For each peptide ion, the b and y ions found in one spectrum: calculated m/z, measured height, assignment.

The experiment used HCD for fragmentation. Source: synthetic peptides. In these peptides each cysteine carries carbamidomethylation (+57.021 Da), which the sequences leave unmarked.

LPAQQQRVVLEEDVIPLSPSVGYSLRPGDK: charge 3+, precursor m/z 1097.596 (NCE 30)
753.899: 1.000 [b13 2+]
1572.838: 0.564 [y15]
1275.669: 0.373 [y12]
786.923: 0.200 [y15 2+]
992.516: 0.174 [y9]
803.433: 0.171 [b14 2+]
1506.791: 0.161 [b13]
1362.701: 0.155 [y13]
1718.944: 0.130 [b15]
211.144: 0.125 [b2]
631.864: 0.122 [b11 2+]
1020.595: 0.113 [b9]
681.854: 0.099 [y13 2+]
1605.859: 0.095 [b14]
696.386: 0.092 [b12 2+]
567.343: 0.083 [b10 2+]
510.801: 0.081 [b9 2+]
638.338: 0.078 [y12 2+]
935.495: 0.061 [y8]
1091.584: 0.059 [y10]
1133.679: 0.058 [b10]
416.214: 0.040 [y4]
1178.616: 0.037 [y11]
772.431: 0.037 [y7]
1475.785: 0.033 [y14]
1262.722: 0.032 [b11]
1685.922: 0.032 [y16]
843.465: 0.032 [y16 2+]
282.181: 0.029 [b3]
589.812: 0.027 [y11 2+]
859.975: 0.025 [b15 2+]
147.113: 0.025 [y1]

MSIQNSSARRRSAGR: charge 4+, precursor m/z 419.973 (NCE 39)
515.949: 1.000 [y14 3+]
449.243: 0.641 [y12 3+]
486.938: 0.471 [y13 3+]
175.119: 0.364 [y1]
390.210: 0.302 [y4]
219.080: 0.199 [b2]
644.339: 0.164 [b11 2+]
273.659: 0.151 [y5 2+]
406.557: 0.150 [y11 3+]
673.361: 0.119 [y12 2+]
429.895: 0.115 [b11 3+]
303.178: 0.104 [y3]
351.710: 0.103 [y6 2+]
609.332: 0.087 [y11 2+]
368.543: 0.082 [y10 3+]
546.311: 0.060 [y5]
552.311: 0.055 [y10 2+]
232.140: 0.047 [y2]
566.288: 0.023 [b10 2+]
429.760: 0.021 [y7 2+]
339.532: 0.021 [y9 3+]
508.795: 0.018 [y9 2+]
310.522: 0.014 [y8 3+]

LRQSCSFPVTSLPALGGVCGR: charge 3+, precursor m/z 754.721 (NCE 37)
886.456: 1.000 [y9]
886.462: 1.000 [b17 2+]
879.414: 0.395 [b7]
605.282: 0.262 [y6]
718.366: 0.157 [y7]
789.404: 0.134 [y8]
488.737: 0.094 [b8 2+]
1075.535: 0.092 [b9]
175.119: 0.073 [y1]
548.261: 0.069 [y5]
443.732: 0.065 [y9 2+]
732.346: 0.051 [b6]
440.211: 0.049 [b7 2+]
1086.572: 0.042 [y11]
1263.615: 0.039 [b11]
232.140: 0.037 [y2]
392.171: 0.034 [y3]
1376.699: 0.031 [b12]

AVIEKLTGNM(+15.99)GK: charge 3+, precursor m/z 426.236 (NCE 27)
553.797: 1.000 [y10 2+]
432.734: 0.329 [y8 2+]
623.282: 0.290 [y6]
736.366: 0.248 [y7]
497.255: 0.238 [y9 2+]
171.113: 0.193 [b2]
864.461: 0.120 [y8]
522.234: 0.117 [y5]
603.332: 0.102 [y11 2+]
993.503: 0.034 [y9]
204.134: 0.021 [y2]
351.170: 0.013 [y3]
147.113: 0.012 [y1]
465.213: 0.009 [y4]
284.197: 0.008 [b3]
312.145: 0.007 [y6 2+]
413.239: 0.005 [b4]
654.419: 0.003 [b6]
541.334: 0.003 [b5]
368.687: 0.002 [y7 2+]

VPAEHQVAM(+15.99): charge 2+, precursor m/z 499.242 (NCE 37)
166.053: 1.000 [y1]
662.326: 0.699 [b6]
237.090: 0.524 [y2]
331.666: 0.339 [b6 2+]
449.708: 0.160 [y8 2+]
534.267: 0.120 [b5]
801.356: 0.120 [y7]
898.409: 0.114 [y8]
761.394: 0.104 [b7]
197.128: 0.077 [b2]
601.276: 0.070 [y5]
832.431: 0.043 [b8]
336.159: 0.035 [y3]
464.217: 0.029 [y4]
730.319: 0.026 [y6]
397.208: 0.024 [b4]
381.201: 0.021 [b7 2+]
268.166: 0.017 [b3]

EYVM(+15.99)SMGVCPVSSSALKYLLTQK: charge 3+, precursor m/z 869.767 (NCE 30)
926.006: 1.000 [y17 2+]
847.961: 0.882 [y15 2+]
767.946: 0.728 [y14 2+]
293.113: 0.653 [b2]
1035.042: 0.601 [y19 2+]
991.526: 0.382 [y18 2+]
1534.884: 0.372 [y14]
1338.763: 0.365 [y12]
1108.560: 0.264 [y20 2+]
376.219: 0.253 [y3]
392.182: 0.223 [b3]
765.451: 0.211 [y6]
897.495: 0.178 [y16 2+]
893.545: 0.175 [y7]
489.303: 0.155 [y4]
1251.731: 0.126 [y11]
147.113: 0.118 [y1]
1006.630: 0.114 [y8]
275.171: 0.107 [y2]
539.217: 0.107 [b4]
602.387: 0.096 [y5]
1164.699: 0.094 [y10]
1158.094: 0.090 [y21 2+]
669.885: 0.085 [y12 2+]
626.249: 0.079 [b5]
1694.915: 0.076 [y15]
719.419: 0.041 [y13 2+]
814.311: 0.041 [b7]

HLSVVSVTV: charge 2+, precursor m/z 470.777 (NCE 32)
219.134: 1.000 [y2]
251.150: 0.509 [b2]
623.351: 0.509 [b6]
536.319: 0.387 [b5]
437.251: 0.358 [b4]
118.086: 0.313 [y1]
110.071: 0.206 [immonium H]
338.182: 0.166 [b3]
722.420: 0.161 [b7]
412.237: 0.104 [b8 2+]
312.179: 0.058 [b6 2+]
823.467: 0.046 [b8]
268.663: 0.008 [b5 2+]

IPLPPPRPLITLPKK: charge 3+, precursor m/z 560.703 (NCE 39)
678.940: 1.000 [y12 2+]
211.144: 0.751 [b2]
372.261: 0.717 [y3]
630.414: 0.594 [y11 2+]
147.113: 0.260 [y1]
581.887: 0.184 [y10 2+]
275.208: 0.121 [y2]
1259.820: 0.116 [y11]
1162.767: 0.087 [y10]
735.482: 0.076 [y13 2+]
324.228: 0.063 [b3]
771.488: 0.058 [b7]
615.386: 0.053 [b6]
1195.756: 0.051 [b11]
386.247: 0.049 [b7 2+]
1356.873: 0.042 [y12]
909.613: 0.041 [y8]
485.345: 0.035 [y4]
586.392: 0.032 [y5]
421.281: 0.015 [b4]
533.361: 0.015 [y9 2+]
784.008: 0.015 [y14 2+]
699.476: 0.011 [y6]
434.774: 0.007 [b8 2+]

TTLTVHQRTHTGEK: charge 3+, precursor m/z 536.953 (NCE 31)
703.879: 1.000 [y12 2+]
647.337: 0.550 [y11 2+]
754.402: 0.199 [y13 2+]
203.103: 0.197 [b2]
547.279: 0.159 [y9 2+]
596.813: 0.152 [y10 2+]
147.113: 0.101 [y1]
731.873: 0.074 [b13 2+]
638.841: 0.043 [b11 2+]
478.749: 0.034 [y8 2+]
333.177: 0.031 [y3]

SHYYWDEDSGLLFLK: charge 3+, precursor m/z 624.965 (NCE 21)
690.455: 1.000 [y6]
892.514: 0.904 [y8]
777.487: 0.800 [y7]
852.331: 0.797 [b6]
520.349: 0.601 [y4]
737.304: 0.528 [b5]
551.225: 0.456 [b4]
407.265: 0.390 [y3]
491.190: 0.354 [b7 2+]
981.374: 0.314 [b7]
592.220: 0.292 [b9 2+]
633.433: 0.276 [y5]
389.247: 0.251 [y7 2+]
1096.401: 0.246 [b8]
548.704: 0.235 [b8 2+]
147.113: 0.232 [y1]
260.197: 0.220 [y2]
426.669: 0.213 [b6 2+]
1021.556: 0.193 [y9]
369.156: 0.142 [b5 2+]
677.273: 0.136 [b11 2+]
388.162: 0.135 [b3]
446.761: 0.117 [y8 2+]
225.098: 0.110 [b2]
807.349: 0.100 [b13 2+]
620.731: 0.089 [b10 2+]
1240.454: 0.088 [b10]
733.815: 0.088 [b12 2+]
1136.583: 0.076 [y10]
511.282: 0.071 [y9 2+]
568.795: 0.027 [y10 2+]
1353.538: 0.026 [b11]
317.220: 0.025 [y5 2+]
863.891: 0.023 [b14 2+]
260.678: 0.019 [y4 2+]

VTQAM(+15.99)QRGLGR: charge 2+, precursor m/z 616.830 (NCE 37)
175.119: 1.000 [y1]
402.246: 0.629 [y4]
201.123: 0.547 [b2]
232.140: 0.282 [y2]
567.296: 0.243 [y10 2+]
329.182: 0.235 [b3]
400.219: 0.229 [b4]
345.224: 0.229 [y3]
888.436: 0.185 [b8]

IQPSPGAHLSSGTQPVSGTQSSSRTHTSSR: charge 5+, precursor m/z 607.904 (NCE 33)
739.851: 1.000 [y14 2+]
837.911: 0.700 [y16 2+]
838.408: 0.579 [y25 3+]
242.150: 0.475 [b2]
696.335: 0.243 [y13 2+]
558.943: 0.203 [y16 3+]
789.385: 0.188 [y15 2+]
553.271: 0.161 [y10 2+]
617.300: 0.114 [y11 2+]
870.759: 0.082 [y26 3+]
667.824: 0.050 [y12 2+]
175.119: 0.045 [y1]
681.344: 0.043 [b14 2+]
587.290: 0.031 [y5]
509.755: 0.031 [y9 2+]
1068.007: 0.030 [y21 2+]
493.570: 0.030 [y14 3+]
1009.500: 0.026 [b21 2+]
688.337: 0.022 [y6]
230.117: 0.020 [y6 3+]
566.791: 0.019 [b12 2+]
819.401: 0.019 [y24 3+]
899.769: 0.019 [y27 3+]
450.231: 0.018 [y4]
1024.491: 0.018 [y20 2+]
411.869: 0.014 [y11 3+]
1124.549: 0.014 [y22 2+]
262.151: 0.013 [y2]
349.183: 0.011 [y3]
464.559: 0.010 [y13 3+]
466.239: 0.010 [y8 2+]
282.151: 0.008 [y7 3+]
445.552: 0.007 [y12 3+]

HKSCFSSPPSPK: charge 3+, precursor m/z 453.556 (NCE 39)
525.303: 1.000 [y5]
244.166: 0.697 [y2]
428.250: 0.377 [y4]
147.113: 0.344 [y1]
612.335: 0.278 [y6]
266.161: 0.229 [b2]
263.155: 0.205 [y5 2+]
331.198: 0.198 [y3]
699.367: 0.172 [y7]

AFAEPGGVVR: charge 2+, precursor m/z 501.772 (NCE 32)
584.352: 1.000 [y6]
219.113: 0.359 [b2]
784.431: 0.359 [y8]
290.150: 0.202 [b3]
292.679: 0.163 [y6 2+]
713.394: 0.123 [y7]
175.119: 0.057 [y1]
487.299: 0.054 [y5]
419.193: 0.033 [b4]
274.187: 0.021 [y2]
430.277: 0.015 [y4]
373.256: 0.006 [y3]
931.500: 0.005 [y9]